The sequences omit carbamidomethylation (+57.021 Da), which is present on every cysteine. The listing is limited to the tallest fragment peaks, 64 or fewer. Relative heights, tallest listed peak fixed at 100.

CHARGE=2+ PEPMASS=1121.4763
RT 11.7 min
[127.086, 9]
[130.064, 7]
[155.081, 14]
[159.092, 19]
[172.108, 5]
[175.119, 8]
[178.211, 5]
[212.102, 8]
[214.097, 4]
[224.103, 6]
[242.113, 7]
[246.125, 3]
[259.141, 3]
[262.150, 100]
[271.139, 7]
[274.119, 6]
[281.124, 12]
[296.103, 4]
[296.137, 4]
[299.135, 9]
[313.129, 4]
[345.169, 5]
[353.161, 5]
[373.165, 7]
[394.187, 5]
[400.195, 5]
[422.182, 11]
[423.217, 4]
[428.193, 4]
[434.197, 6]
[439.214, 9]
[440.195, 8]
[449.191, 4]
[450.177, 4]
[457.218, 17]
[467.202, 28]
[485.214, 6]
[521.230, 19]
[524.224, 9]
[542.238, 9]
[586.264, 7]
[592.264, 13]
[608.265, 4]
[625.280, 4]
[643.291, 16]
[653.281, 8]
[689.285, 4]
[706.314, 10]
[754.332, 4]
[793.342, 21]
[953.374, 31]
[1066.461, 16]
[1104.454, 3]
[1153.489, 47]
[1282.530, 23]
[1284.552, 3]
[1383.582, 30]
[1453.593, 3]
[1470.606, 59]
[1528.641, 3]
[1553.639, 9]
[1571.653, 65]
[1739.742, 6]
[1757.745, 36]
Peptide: GPGSWWTSTESLCSNASGDSR
Conf.: 99%
Alternative assignments: -
Chemical formula: C92H136N28O36S
Calculated mass: 2240.9393 Da
Precursor mass error: -0.5 ppm
Intensity explained: 82%
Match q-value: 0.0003
Stretches of unproven order: G1-P2, G18-D19
Fragment annotation:
175.119 → y1
262.150 → y2
434.197 → y4
521.230 → y5
592.264 → y6
706.314 → y7
793.342 → y8
953.374 → y9
1066.461 → y10
1153.489 → y11
1282.530 → y12
1383.582 → y13
1470.606 → y14
1571.653 → y15
1757.745 → y16
155.081 → b2
212.102 → b3
299.135 → b4
485.214 → b5
689.285 → y7-NH3
1453.593 → y14-NH3
1553.639 → y15-H2O
1739.742 → y16-H2O
281.124 → b4-H2O
467.202 → b5-H2O
653.281 → b6-H2O
754.332 → b7-H2O
127.086 → a2
271.139 → a4
457.218 → a5
224.103 → internal PGS-H2O
242.113 → internal PGS
246.125 → internal SW-CO
274.119 → internal SW
345.169 → internal WW-CO
373.165 → internal WW
428.193 → internal PGSW
159.092 → W immonium

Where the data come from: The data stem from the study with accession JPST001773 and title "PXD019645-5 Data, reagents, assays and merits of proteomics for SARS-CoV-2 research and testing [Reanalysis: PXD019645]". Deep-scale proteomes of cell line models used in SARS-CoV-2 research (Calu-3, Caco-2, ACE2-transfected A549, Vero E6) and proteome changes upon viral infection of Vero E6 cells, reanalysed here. Digestion was done with trypsin. Spectra were acquired on Orbitrap Fusion Lumos.